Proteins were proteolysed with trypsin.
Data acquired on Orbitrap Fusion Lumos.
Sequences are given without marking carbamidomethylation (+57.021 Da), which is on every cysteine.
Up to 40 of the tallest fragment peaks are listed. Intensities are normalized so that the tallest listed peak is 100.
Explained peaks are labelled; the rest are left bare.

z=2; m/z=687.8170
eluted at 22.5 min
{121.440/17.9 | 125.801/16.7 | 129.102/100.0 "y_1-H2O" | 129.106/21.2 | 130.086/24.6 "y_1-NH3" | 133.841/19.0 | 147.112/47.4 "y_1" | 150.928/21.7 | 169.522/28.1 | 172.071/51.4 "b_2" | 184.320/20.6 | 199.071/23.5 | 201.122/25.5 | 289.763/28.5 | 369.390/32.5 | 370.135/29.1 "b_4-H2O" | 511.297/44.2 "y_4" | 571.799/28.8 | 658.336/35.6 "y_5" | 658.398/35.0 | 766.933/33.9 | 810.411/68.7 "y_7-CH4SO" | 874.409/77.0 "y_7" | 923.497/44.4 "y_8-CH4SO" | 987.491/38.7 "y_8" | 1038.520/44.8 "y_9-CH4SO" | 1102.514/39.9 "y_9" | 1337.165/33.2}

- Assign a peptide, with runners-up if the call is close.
  1. NGTDITDM[Oxidation]HNIK (99%)